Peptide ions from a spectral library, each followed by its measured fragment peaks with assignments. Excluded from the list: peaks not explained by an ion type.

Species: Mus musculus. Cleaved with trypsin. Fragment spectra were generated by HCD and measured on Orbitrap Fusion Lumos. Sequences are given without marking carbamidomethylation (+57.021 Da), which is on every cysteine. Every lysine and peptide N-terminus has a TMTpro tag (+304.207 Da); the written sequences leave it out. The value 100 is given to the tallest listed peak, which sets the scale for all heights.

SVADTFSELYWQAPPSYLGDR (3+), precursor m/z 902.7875
120.081	28	Imm-F
136.076	15	Imm-Y
159.092	19	Imm-W
175.119	16	y1+
305.215	6	whole tag
315.145	7	int(WQ)
350.149	7	int(YW)
392.247	9	b1+
404.203	6	y7++
445.209	5	int(PPSY)
452.730	13	y8++
460.250	4	y4+
491.313	8	b2+
562.351	5	b3+
623.316	5	y5+
677.378	32	b4+
710.349	4	y6+
760.416	17	b5-H2O+
778.428	30	b5+
807.394	17	y7+
887.422	12	y8-NH3+
904.453	100	y8+
925.497	17	b6+
975.490	43	y9+
994.515	11	b7-H2O+
1012.527	9	b7+
1086.517	9	y10-NH3+
1103.545	15	y10+
1123.557	9	b8-H2O+
1141.571	40	b8+
1254.656	14	b9+
1289.618	12	y11+
1417.720	10	b10+
1452.685	5	y12+
Certainty: 99%

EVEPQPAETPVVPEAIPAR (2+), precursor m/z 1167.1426
141.102	5	int(PA-CO)
169.098	7	int(PA)
175.119	10	y1+
198.124	5	int(PQ-CO)
226.119	10	int(PQ)
298.141	21	int(PAE)
326.183	14	y3-NH3+
343.209	31	y3+
399.187	9	int(PAET)
406.263	14	a1+
411.223	11	int(PEAI)
434.257	100	b1+
456.295	7	y4+
505.329	14	a2+
527.331	28	y5+
533.326	52	b2+
595.308	7	int(PAETPV)
634.373	24	a3+
662.369	98	b3+
753.426	36	y7+
759.422	12	b4+
852.496	8	y8+
859.485	14	a5+
887.478	43	b5+
1048.619	44	y10+
1149.668	27	y11+
1184.604	9	b8+
1446.795	33	y14+
1447.801	36	y14+ iso1
1671.898	34	y16+
1672.905	51	y16+ iso1
Certainty: 99%

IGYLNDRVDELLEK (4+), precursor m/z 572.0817
102.055	5	Imm-E
136.076	2	Imm-Y
215.139	5	int(EL-CO)
226.163	2	y1++
243.134	4	int(EL)
281.680	11	y2-H2O++
305.215	8	whole tag
326.135	3	int(VDE-H2O)
344.145	12	int(VDE)
418.299	7	b1+
451.320	50	y1+
475.320	5	b2+
500.247	2	int(RVDE)
562.353	10	y2-H2O+
580.363	51	y2+
638.384	10	b3+
675.871	28	b9++
693.447	6	y3+
731.881	2	b10-NH3++
740.393	100	b10++
751.471	2	b4+
796.935	42	b11++
853.477	7	b12++
980.536	3	b6+
Certainty: 99%

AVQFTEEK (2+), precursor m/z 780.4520
228.134	5	int(VQ)
305.215	36	whole tag
348.257	23	a1+
376.252	100	b1+
447.325	13	a2+
451.320	44	y1+
475.320	60	b2+
562.353	5	y2-H2O+
575.384	9	a3+
580.363	31	y2+
603.379	59	b3+
691.393	4	y3-H2O+
709.405	22	y3+
722.453	13	a4+
750.448	35	b4+
771.446	7	p-H2O++
810.454	38	y4+
823.501	2	a5+
833.484	3	b5-H2O+
851.495	22	b5+
939.510	4	y5-H2O+
952.544	6	a6+
957.525	34	y5+
962.530	5	b6-H2O+
980.538	23	b6+
1067.568	7	y6-H2O+
1068.557	10	y6-NH3+
1081.586	5	a7+
1085.578	25	y6+
1109.581	23	b7+
1184.648	23	y7+
Certainty: 99%

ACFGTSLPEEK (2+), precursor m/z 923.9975
305.215	25	whole tag
348.258	10	a1+
376.251	32	b1+
451.321	31	y1+
536.282	16	b2+
580.364	20	y2+
655.357	12	a3+
683.348	13	b3+
740.371	7	b4+
806.459	100	y4+
813.420	8	a5+
841.423	17	b5+
910.441	20	b6-H2O+
928.456	42	b6+
1006.567	7	y6+
1013.543	12	a7+
1023.524	22	b7-H2O+
1041.537	32	b7+
1164.641	9	y8+
Certainty: 99%